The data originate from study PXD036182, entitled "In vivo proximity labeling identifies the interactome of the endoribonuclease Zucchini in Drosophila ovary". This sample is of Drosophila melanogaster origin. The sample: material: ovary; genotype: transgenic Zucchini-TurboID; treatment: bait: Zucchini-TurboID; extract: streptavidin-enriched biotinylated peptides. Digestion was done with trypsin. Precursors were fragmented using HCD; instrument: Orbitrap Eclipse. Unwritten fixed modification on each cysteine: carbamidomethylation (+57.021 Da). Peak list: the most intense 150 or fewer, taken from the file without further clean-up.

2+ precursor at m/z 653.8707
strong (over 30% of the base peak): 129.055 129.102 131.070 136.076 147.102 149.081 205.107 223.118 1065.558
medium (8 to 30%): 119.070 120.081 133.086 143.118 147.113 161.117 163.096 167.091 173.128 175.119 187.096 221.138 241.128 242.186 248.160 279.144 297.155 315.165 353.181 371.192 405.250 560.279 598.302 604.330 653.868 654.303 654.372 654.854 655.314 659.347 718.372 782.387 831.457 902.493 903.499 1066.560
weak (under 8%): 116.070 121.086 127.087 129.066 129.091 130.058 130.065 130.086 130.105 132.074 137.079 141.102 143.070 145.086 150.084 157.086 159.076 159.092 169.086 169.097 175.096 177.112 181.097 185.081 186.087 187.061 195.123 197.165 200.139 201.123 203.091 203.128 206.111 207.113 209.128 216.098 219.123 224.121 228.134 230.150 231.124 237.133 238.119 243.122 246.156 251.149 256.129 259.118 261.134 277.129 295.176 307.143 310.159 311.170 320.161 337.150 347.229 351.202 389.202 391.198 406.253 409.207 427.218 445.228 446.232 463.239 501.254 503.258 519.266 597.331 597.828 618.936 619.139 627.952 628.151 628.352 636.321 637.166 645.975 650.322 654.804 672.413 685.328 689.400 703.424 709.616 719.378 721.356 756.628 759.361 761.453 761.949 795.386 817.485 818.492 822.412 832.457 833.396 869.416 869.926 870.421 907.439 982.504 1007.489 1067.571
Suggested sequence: LKYALNGAEVTK
Confidence: 99%
Elemental formula: C59H99N15O18
Calculated mass: 1305.7293 Da
Matched intensity: 23%
Bond coverage: 8 of 11
Protein's organism: Drosophila melanogaster
Observed mass: 1305.727 Da
Residues the ladder does not order: A4-L5, G7-E9
Fragment annotation:
129.102	y1-H2O
130.086	y1-NH3
136.076	Imm-Y
137.079	Imm-Y M+1
147.113	y1
230.150	y2-H2O
242.186	b2
248.160	y2
347.229	y3
405.250	b3
406.253	b3 M+1
597.331	y11²⁺
597.828	y11²⁺ M+1
604.330	y6
653.868	p²⁺
718.372	y7
719.378	y7 M+1
902.493	y9
903.499	y9 M+1
1065.558	y10
1066.560	y10 M+1
1067.571	y10 M+2